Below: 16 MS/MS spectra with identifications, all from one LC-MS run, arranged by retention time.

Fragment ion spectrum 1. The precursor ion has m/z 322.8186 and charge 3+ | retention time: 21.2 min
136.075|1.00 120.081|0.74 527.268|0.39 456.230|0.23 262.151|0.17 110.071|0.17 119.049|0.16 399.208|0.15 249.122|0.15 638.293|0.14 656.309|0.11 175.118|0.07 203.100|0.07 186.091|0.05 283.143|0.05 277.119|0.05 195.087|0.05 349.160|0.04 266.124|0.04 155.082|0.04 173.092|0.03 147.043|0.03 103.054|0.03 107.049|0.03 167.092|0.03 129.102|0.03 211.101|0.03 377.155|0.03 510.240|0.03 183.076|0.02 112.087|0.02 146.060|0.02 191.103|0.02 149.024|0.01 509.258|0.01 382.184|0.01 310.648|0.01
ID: YFEAGHSR, firm, 99%
PTMs: none
Formula: C43H59N13O13
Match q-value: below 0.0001
Annotation: Imm-H at 110.07, Imm-R-NH3 at 112.09, Imm-F at 120.08, Imm-Y at 136.08, internal-GH-CO at 167.09, y1 at 175.12, y3-H2O++ at 191.10, internal-GH at 195.09, internal-FE-CO at 249.12, y2 at 262.15, internal-AGH at 266.12, internal-FE at 277.12, a2 at 283.14, y3-NH3 at 382.18, y3 at 399.21, y4 at 456.23, y5-H2O at 509.26, y5-NH3 at 510.24, y5 at 527.27, y6-H2O at 638.29, y6 at 656.31

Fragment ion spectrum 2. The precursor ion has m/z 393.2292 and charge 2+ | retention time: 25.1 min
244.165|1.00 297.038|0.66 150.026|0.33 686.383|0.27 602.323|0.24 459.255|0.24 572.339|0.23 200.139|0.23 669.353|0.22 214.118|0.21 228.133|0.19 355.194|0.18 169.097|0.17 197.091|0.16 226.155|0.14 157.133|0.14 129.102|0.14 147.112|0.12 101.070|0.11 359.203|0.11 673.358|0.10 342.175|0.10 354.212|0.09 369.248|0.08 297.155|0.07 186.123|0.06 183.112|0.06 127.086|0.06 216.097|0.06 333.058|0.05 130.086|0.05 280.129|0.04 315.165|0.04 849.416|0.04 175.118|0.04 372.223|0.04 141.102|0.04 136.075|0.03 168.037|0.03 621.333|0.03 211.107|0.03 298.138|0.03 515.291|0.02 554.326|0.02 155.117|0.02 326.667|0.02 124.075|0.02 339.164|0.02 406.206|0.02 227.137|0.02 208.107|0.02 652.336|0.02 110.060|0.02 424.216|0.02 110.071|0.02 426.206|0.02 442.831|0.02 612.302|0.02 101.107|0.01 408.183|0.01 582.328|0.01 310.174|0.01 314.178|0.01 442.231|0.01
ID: VNLSQPK, firm, 99%
PTMs: none
Formula: C34H60N10O11
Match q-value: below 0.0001
Annotation: Imm-Q at 101.07, Imm-K at 101.11, y1-H2O at 129.10, y1-NH3 at 130.09, y1 at 147.11, a2 at 186.12, b2-NH3 at 197.09, internal-NL-CO at 200.14, b2 at 214.12, internal-SQ at 216.10, y2-H2O at 226.16, y2-NH3 at 227.14, internal-NL at 228.13, y2 at 244.17, internal-NLS-H2O at 297.16, b3-NH3 at 310.17, internal-NLS at 315.17, y3-H2O at 354.21, y3-NH3 at 355.19, y3 at 372.22, y4-NH3 at 442.23, y4 at 459.26, y5-H2O at 554.33, y5 at 572.34, b6-H2O at 621.33, y6-NH3 at 669.35, y6 at 686.38

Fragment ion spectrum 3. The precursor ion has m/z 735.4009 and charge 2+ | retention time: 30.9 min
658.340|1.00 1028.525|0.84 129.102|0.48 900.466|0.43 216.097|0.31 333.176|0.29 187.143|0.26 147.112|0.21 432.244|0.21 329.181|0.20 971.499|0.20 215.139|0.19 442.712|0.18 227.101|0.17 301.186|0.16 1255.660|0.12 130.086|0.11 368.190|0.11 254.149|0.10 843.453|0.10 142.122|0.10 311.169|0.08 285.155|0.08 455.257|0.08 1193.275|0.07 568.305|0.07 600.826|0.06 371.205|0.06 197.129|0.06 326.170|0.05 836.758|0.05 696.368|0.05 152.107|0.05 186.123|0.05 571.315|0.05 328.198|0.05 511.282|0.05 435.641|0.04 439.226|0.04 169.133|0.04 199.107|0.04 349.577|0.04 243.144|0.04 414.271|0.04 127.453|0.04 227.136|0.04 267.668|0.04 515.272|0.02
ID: LTGGLGAGGKPEVGEK, firm, 99%
PTMs: none
Formula: C63H108N18O22
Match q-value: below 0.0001
Annotation: y1-H2O at 129.10, y1-NH3 at 130.09, y1 at 147.11, internal-GK at 186.12, a2 at 187.14, b2-H2O at 197.13, internal-PE-CO at 199.11, b2 at 215.14, internal-TGG at 216.10, internal-PE at 227.10, internal-GGK at 243.14, b3-H2O at 254.15, internal-GGLG at 285.16, a4 at 301.19, b4-H2O at 311.17, internal-PEV at 326.17, b4 at 329.18, y3 at 333.18, y4 at 432.24, b11++ at 455.26, y12++ at 571.32, y6 at 658.34, y8 at 843.45, y9 at 900.47, y10 at 971.50, y11 at 1028.53, y14 at 1255.66

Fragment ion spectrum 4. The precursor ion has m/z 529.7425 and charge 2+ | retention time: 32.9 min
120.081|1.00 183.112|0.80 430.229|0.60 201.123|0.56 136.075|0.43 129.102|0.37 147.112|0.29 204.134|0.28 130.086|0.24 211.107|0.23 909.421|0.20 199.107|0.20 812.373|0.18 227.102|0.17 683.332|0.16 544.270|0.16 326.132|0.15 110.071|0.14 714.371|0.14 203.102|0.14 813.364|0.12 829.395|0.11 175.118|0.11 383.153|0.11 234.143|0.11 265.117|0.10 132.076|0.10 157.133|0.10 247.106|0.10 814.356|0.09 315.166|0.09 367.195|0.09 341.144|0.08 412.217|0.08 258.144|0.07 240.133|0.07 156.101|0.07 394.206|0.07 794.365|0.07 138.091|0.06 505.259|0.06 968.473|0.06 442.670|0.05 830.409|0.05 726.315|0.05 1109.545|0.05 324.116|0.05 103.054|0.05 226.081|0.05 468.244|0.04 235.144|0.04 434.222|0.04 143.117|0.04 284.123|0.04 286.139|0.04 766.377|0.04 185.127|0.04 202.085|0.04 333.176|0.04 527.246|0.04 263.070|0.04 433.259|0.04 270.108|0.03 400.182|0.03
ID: EYFNAGTEK, firm, 98%
PTMs: none
Formula: C47H67N11O17
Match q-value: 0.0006
Annotation: Imm-F at 120.08, y1-H2O at 129.10, y1-NH3 at 130.09, Imm-Y at 136.08, y1 at 147.11, y2-H2O at 258.14, a2 at 265.12, y4 at 434.22, y5 at 505.26, y7 at 766.38

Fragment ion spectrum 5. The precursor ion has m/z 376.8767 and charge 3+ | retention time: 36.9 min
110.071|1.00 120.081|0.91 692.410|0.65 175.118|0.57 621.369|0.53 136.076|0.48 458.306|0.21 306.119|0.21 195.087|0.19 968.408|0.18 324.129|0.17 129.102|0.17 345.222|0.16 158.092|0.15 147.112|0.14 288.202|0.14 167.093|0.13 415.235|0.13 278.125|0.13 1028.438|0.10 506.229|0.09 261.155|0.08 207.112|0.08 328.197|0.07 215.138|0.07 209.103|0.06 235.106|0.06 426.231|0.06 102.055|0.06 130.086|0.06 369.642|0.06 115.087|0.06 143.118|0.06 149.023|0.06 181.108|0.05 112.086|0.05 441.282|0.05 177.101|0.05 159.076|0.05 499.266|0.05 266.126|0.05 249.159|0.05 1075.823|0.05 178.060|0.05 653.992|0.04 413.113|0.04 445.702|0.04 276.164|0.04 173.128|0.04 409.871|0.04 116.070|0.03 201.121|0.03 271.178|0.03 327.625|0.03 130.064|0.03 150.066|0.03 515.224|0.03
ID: IEGHAYLGIR, firm, 99%
PTMs: none
Formula: C51H81N15O14
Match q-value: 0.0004
Annotation: Imm-E at 102.06, Imm-H at 110.07, Imm-R-NH3 at 112.09, Imm-Y at 136.08, y1-NH3 at 158.09, internal-GH-CO at 167.09, y1 at 175.12, internal-HA-CO at 181.11, internal-GH at 195.09, internal-AY-CO at 207.11, internal-HA at 209.10, a2 at 215.14, internal-AY at 235.11, internal-GHA at 266.13, y2-NH3 at 271.18, y2 at 288.20, internal-EGH-H2O at 306.12, internal-EGH at 324.13, y3-NH3 at 328.20, y3 at 345.22, y7++ at 415.24, y4-NH3 at 441.28, y4 at 458.31, y9-H2O++ at 499.27, y5 at 621.37, y6 at 692.41

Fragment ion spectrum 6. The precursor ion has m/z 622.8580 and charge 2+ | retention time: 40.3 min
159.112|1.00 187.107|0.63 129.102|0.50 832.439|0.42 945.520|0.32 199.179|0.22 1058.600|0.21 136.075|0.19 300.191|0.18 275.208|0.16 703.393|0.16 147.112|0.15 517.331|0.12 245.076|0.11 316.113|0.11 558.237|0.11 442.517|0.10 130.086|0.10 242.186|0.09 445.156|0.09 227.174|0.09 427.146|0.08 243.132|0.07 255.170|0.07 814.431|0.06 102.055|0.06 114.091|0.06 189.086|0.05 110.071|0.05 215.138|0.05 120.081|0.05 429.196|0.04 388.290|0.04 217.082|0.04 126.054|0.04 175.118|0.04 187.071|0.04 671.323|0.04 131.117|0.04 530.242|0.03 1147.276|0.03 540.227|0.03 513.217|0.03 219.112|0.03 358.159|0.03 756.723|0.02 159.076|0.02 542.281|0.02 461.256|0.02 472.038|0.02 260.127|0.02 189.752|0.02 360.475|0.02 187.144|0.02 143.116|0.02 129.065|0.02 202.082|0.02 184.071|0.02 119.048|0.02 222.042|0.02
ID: SVILEADELKK, firm, 99%
PTMs: none
Formula: C55H97N13O19
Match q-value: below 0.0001
Annotation: Imm-E at 102.06, y1-H2O at 129.10, y1-NH3 at 130.09, y1 at 147.11, internal-AD-CO at 159.08, a2 at 159.11, internal-AD at 187.07, b2 at 187.11, internal-IL-CO at 199.18, internal-LE-CO at 215.14, internal-DE-CO at 217.08, internal-IL at 227.17, internal-LK at 242.19, internal-LE at 243.13, internal-DE at 245.08, y2 at 275.21, b3 at 300.19, internal-EAD at 316.11, internal-DEL at 358.16, y3 at 388.29, internal-LEAD at 429.20, internal-EADE at 445.16, y4 at 517.33, y6 at 703.39, y7-H2O at 814.43, y7 at 832.44, y8 at 945.52, y9 at 1058.60

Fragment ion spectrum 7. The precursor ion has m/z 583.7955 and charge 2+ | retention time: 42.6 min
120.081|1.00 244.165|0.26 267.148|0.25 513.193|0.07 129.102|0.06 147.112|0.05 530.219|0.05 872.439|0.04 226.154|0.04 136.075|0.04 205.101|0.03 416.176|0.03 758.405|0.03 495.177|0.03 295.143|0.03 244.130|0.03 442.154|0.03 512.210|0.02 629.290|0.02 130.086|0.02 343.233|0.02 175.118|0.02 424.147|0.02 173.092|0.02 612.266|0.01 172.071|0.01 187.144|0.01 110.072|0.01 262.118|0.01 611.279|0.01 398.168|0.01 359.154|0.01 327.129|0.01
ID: FFNGDTAAVPK, firm, 99%
PTMs: none
Formula: C54H79N13O16
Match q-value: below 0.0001
Annotation: Imm-F at 120.08, y1-H2O at 129.10, y1-NH3 at 130.09, y1 at 147.11, internal-NG at 172.07, internal-TA at 173.09, y2-H2O at 226.15, internal-TAA at 244.13, y2 at 244.17, internal-FN at 262.12, a2 at 267.15, b2 at 295.14, y3 at 343.23, internal-DTAA at 359.15, y8 at 758.41, y9 at 872.44

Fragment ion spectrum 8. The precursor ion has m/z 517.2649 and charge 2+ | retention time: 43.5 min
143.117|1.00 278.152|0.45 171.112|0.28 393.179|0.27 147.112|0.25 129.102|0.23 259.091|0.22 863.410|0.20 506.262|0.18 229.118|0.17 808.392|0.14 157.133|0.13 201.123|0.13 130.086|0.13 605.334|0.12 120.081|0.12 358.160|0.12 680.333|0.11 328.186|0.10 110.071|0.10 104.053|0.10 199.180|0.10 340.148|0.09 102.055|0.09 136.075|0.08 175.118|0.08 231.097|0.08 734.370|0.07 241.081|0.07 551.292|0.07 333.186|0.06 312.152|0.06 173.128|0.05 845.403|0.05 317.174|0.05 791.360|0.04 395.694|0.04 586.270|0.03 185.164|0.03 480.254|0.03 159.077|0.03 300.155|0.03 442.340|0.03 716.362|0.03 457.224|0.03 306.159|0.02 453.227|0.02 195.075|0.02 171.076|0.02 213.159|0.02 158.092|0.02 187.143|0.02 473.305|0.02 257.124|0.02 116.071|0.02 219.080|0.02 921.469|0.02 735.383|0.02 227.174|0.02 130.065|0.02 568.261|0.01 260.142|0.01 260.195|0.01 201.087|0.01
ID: AVEEVIDMK, firm, 99%
PTMs: none
Formula: C44H76N10O16S
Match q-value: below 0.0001
Annotation: Imm-E at 102.06, Imm-M at 104.05, y1-H2O at 129.10, y1-NH3 at 130.09, a2 at 143.12, y1 at 147.11, b2 at 171.11, internal-VI-CO at 185.16, internal-VE-CO at 201.12, internal-VI at 213.16, internal-VE at 229.12, internal-EE-CO at 231.10, internal-EE-H2O at 241.08, internal-EE at 259.09, y2-H2O at 260.14, y2 at 278.15, b3 at 300.16, internal-VID at 328.19, internal-VEE-H2O at 340.15, internal-VEE at 358.16, y3 at 393.18, y4 at 506.26, y5 at 605.33, y6-H2O at 716.36, y6 at 734.37, y7-H2O at 845.40, y7 at 863.41
Likely also present: LLQEAFASR (2+, m/z 517.78): y1 at 175.12, b2 at 227.17, y3 at 333.19, y4 at 480.25, y5 at 551.29, y6 at 680.33, y7 at 808.39, y8 at 921.47

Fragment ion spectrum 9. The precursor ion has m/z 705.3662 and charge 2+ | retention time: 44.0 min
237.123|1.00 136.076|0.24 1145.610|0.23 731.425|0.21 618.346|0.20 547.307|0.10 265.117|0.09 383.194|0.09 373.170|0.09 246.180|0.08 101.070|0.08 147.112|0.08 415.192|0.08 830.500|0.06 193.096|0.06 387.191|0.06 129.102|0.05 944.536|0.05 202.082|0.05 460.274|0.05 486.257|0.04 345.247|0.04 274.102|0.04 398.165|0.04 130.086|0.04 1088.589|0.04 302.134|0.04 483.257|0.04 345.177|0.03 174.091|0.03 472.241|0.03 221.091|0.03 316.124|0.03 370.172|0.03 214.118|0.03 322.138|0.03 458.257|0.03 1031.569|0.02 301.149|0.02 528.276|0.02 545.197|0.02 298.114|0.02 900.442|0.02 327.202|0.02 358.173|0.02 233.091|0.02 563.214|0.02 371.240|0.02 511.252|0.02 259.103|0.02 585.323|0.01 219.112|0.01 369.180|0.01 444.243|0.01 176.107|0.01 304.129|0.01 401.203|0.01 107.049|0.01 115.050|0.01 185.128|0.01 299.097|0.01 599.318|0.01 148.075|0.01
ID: TYGGSNVIASDVVK, firm, 99%
PTMs: none
Formula: C61H100N16O22
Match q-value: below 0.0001
Annotation: internal-GG at 115.05, y1-H2O at 129.10, y1-NH3 at 130.09, Imm-Y at 136.08, y1 at 147.11, internal-IA at 185.13, internal-YG-CO at 193.10, internal-SN at 202.08, internal-NV at 214.12, internal-YG at 221.09, a2 at 237.12, y2 at 246.18, internal-GSN at 259.10, b2 at 265.12, internal-ASD at 274.10, internal-SNV at 301.15, internal-SDV at 302.13, b3-H2O at 304.13, internal-GGSN at 316.12, b3 at 322.14, internal-NVI at 327.20, y3 at 345.25, internal-GSNV at 358.17, internal-ASDV at 373.17, internal-SDVV at 401.20, y4 at 460.27, y5 at 547.31, y6 at 618.35, y7 at 731.43, y8 at 830.50, y9 at 944.54, y10 at 1031.57, y11 at 1088.59, y12 at 1145.61

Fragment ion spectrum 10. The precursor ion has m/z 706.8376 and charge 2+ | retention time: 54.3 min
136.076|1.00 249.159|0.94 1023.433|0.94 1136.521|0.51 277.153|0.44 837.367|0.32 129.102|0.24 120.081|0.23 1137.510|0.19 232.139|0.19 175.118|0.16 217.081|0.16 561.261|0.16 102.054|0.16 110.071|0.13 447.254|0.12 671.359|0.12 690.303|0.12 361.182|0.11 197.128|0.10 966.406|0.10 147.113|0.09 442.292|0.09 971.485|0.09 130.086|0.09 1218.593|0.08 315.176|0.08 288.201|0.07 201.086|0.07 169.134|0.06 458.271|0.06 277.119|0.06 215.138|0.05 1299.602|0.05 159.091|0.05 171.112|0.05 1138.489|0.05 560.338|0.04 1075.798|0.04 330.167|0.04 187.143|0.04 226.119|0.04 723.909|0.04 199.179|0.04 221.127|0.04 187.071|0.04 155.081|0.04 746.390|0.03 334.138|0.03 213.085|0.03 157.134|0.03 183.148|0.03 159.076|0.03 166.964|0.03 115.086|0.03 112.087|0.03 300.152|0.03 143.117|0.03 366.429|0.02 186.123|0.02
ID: IYIGEFEAEEGR, firm, 99%
PTMs: none
Formula: C63H93N15O22
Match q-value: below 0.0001
Annotation: Imm-E at 102.05, Imm-R-NH3 at 112.09, Imm-F at 120.08, Imm-Y at 136.08, internal-IG-CO at 143.12, internal-GE-CO at 159.08, internal-IG at 171.11, y1 at 175.12, internal-GE at 187.07, internal-EA at 201.09, y2 at 232.14, a2 at 249.16, internal-EF at 277.12, b2 at 277.15, internal-IGE at 300.15, internal-GEF at 334.14, y3 at 361.18, b4 at 447.25, y5 at 561.26, y6 at 690.30, y7 at 837.37, y8 at 966.41, y9 at 1023.43, y10 at 1136.52

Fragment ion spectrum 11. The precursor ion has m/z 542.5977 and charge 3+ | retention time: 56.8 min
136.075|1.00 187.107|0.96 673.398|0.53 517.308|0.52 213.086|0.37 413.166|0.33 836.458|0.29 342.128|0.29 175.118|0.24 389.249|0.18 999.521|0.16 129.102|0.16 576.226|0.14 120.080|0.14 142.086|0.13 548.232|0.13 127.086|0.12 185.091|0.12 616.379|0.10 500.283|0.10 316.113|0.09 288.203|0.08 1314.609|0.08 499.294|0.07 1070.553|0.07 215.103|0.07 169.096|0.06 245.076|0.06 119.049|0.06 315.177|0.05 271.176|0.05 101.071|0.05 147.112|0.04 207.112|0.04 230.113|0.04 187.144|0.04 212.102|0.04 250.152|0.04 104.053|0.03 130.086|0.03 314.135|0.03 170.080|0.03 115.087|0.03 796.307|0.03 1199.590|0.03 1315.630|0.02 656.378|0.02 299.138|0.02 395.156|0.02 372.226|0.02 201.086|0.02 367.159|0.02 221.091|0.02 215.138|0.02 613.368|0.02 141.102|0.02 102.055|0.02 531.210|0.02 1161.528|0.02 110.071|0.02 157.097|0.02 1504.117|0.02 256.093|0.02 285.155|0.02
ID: DVPDEAYYGVQTLR, firm, 99%
PTMs: none
Formula: C72H108N18O25
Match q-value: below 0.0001
Annotation: Imm-Q at 101.07, Imm-E at 102.06, internal-GV-CO at 129.10, Imm-Y at 136.08, internal-GV at 157.10, y1 at 175.12, internal-PD-CO at 185.09, a2 at 187.11, internal-TL-CO at 187.14, internal-EA at 201.09, internal-QT-H2O at 212.10, internal-PD at 213.09, b2 at 215.10, internal-TL at 215.14, internal-YG at 221.09, internal-QT at 230.11, internal-DE at 245.08, y4-H2O++ at 250.15, y2-NH3 at 271.18, internal-GVQ at 285.16, y2 at 288.20, internal-DEA at 316.11, internal-PDE at 342.13, y3-NH3 at 372.23, y3 at 389.25, internal-PDEA at 413.17, y4-H2O at 499.29, y4-NH3 at 500.28, y4 at 517.31, internal-PDEAY at 576.23, y5 at 616.38, y6-NH3 at 656.38, y6 at 673.40, y7 at 836.46, y8 at 999.52, y9 at 1070.55, y10 at 1199.59, y11 at 1314.61

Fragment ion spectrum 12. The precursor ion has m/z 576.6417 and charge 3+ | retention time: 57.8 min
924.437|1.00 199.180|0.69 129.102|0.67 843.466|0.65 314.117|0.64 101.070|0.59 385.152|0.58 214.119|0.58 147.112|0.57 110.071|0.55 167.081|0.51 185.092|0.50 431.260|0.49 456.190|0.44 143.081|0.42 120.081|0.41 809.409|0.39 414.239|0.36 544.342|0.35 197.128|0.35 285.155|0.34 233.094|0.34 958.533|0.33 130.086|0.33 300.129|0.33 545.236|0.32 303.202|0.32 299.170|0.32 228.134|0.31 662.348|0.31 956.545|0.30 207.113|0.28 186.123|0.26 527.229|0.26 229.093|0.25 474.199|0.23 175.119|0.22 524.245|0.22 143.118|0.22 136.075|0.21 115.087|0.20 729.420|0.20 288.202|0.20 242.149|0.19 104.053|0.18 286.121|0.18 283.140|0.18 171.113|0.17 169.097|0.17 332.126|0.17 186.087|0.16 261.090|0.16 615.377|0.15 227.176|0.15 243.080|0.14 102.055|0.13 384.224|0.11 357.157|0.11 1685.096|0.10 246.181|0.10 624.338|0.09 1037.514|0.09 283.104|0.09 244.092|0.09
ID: EMAAAAVQINNAIQGVK, firm, 99%
PTMs: none
Formula: C73H126N22O24S
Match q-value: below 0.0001
Annotation: Imm-Q at 101.07, a1 at 102.06, Imm-M at 104.05, y1-H2O at 129.10, y1-NH3 at 130.09, y1 at 147.11, internal-AAA at 214.12, a2 at 233.09, internal-AAV at 242.15, b2-H2O at 243.08, y2 at 246.18, b2 at 261.09, internal-QGV at 285.16, internal-AVQ at 299.17, internal-NNA at 300.13, y3 at 303.20, b3-H2O at 314.12, b3 at 332.13, b4-H2O at 385.15, y4-NH3 at 414.24, y4 at 431.26, b5-H2O at 456.19, b5 at 474.20, b6-H2O at 527.23, y5 at 544.34, b6 at 545.24, y6 at 615.38, y7 at 729.42, y8 at 843.47, y9 at 956.55

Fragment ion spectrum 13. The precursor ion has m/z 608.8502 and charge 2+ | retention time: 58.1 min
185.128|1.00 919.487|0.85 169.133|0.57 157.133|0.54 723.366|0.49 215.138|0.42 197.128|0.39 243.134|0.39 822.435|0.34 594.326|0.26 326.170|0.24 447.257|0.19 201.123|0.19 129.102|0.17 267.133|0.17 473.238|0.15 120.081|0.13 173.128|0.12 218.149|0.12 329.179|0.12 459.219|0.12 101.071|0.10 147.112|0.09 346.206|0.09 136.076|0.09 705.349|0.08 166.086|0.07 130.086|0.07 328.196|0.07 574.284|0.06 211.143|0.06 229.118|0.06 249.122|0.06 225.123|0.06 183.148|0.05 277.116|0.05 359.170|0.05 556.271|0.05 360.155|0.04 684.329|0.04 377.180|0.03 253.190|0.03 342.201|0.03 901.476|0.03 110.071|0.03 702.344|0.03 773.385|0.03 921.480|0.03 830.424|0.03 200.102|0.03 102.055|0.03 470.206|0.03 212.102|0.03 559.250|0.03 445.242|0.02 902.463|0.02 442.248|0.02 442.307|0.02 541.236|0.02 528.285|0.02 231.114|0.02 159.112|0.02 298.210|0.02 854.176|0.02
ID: IALPVEFTQAK, firm, 99%
PTMs: none
Formula: C57H93N13O16
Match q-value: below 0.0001
Annotation: Imm-Q at 101.07, Imm-E at 102.06, Imm-F at 120.08, y1-H2O at 129.10, y1-NH3 at 130.09, y1 at 147.11, a2 at 157.13, internal-PV-CO at 169.13, internal-LP-CO at 183.15, b2 at 185.13, internal-PV at 197.13, internal-QA at 200.10, y2-NH3 at 201.12, internal-LP at 211.14, y2 at 218.15, internal-VE at 229.12, internal-FT-H2O at 231.11, internal-FT at 249.12, internal-EF at 277.12, b3 at 298.21, internal-PVE at 326.17, y3-H2O at 328.20, y3-NH3 at 329.18, y3 at 346.21, internal-FTQ-H2O at 359.17, internal-FTQ at 377.18, y4 at 447.26, internal-PVEF at 473.24, internal-PVEFT at 574.28, y5 at 594.33, internal-PVEFTQ at 702.34, y6-H2O at 705.35, y6 at 723.37, y7 at 822.44, y8-H2O at 901.48, y8-NH3 at 902.46, y8 at 919.49

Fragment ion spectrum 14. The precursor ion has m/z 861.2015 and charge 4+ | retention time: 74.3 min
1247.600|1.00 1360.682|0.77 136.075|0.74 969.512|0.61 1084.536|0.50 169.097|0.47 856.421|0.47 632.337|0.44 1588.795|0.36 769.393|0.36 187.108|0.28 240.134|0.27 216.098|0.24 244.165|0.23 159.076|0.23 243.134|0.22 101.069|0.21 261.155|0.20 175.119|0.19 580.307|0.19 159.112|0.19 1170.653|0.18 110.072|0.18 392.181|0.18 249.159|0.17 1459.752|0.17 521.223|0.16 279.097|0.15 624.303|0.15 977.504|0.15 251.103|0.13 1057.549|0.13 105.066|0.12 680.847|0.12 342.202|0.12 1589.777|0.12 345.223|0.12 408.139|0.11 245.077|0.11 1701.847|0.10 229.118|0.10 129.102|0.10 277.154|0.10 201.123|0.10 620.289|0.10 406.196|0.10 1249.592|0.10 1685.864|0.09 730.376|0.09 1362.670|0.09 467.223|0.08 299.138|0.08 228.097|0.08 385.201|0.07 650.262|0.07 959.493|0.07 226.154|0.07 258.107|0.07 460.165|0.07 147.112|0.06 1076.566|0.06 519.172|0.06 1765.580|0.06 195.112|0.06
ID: ETVHLPVSNVLQYYLEDGTIISVRPSGTEPK, good, 90%
PTMs: none
Formula: C154H245N39O50
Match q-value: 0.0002
Annotation: Imm-Q at 101.07, Imm-H at 110.07, y1-H2O at 129.10, Imm-Y at 136.08, y1 at 147.11, y3++ at 187.11, y2-H2O at 226.15, y4-NH3++ at 229.12, y2 at 244.17, internal-YLE at 406.20, b4 at 467.22, internal-YLED at 521.22, b5 at 580.31, b9-H2O at 959.49, b9 at 977.50, b10 at 1076.57, y11 at 1170.65, y16 at 1685.86
Likely also present: VSASQEDYLEVIYDLSHGTEAVR (3+, m/z 861.08): y1 at 175.12, y3 at 345.22, y6 at 632.34, y7 at 769.39, y8 at 856.42, y9 at 969.51, y10 at 1084.54, y11 at 1247.60, y12 at 1360.68, y13 at 1459.75, y14 at 1588.80

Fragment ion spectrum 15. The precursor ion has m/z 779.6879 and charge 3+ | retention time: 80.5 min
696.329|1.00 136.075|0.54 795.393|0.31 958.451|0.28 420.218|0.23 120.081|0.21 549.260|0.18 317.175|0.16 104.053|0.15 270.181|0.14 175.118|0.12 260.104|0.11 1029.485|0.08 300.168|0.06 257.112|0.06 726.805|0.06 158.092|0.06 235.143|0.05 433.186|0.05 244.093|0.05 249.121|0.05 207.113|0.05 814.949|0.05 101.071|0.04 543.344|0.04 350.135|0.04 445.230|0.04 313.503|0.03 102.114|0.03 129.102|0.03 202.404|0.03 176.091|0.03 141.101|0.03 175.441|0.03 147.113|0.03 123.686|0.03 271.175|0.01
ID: GVIWFSDEQDMAYVFETSGR, good, 90%
PTMs: none
Formula: C105H149N25O34S
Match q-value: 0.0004
Annotation: Imm-Q at 101.07, Imm-M at 104.05, Imm-F at 120.08, a2 at 129.10, Imm-Y at 136.08, y1-NH3 at 158.09, y1 at 175.12, internal-QD at 244.09, b3 at 270.18, internal-IW at 300.17, internal-FSD at 350.14, y4 at 420.22, y5 at 549.26, y6 at 696.33, y7 at 795.39, y8 at 958.45, y9 at 1029.49

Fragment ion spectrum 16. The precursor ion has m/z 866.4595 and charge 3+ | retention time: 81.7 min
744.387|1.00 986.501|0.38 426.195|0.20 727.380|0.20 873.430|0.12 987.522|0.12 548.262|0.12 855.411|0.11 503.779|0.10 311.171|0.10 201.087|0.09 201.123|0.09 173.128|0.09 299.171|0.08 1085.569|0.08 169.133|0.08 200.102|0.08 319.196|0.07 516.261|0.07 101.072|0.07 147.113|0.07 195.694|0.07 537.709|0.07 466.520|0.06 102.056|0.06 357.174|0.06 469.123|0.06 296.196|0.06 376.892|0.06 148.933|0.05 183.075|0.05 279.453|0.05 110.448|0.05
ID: LSLGDAAVLTTAEAAQVLEPVNDTAK, good, 90%
PTMs: none
Formula: C112H189N29O41
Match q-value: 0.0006
Annotation: Imm-Q at 101.07, Imm-E at 102.06, y1 at 147.11, a2 at 173.13, internal-AE-H2O at 183.08, internal-AQ at 200.10, internal-AE at 201.09, b2 at 201.12, b3-H2O at 296.20, internal-AQV at 299.17, internal-PVN at 311.17, y3 at 319.20, internal-LGDA at 357.17, internal-PVND at 426.20, y5 at 548.26, y7 at 744.39, y8-H2O at 855.41, y8 at 873.43, y9 at 986.50, y10 at 1085.57

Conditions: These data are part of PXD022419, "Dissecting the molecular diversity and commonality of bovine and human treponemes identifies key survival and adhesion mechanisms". Experimental condition: material: cell pellet. Proteins were proteolysed with trypsin. Data acquired on Q Exactive.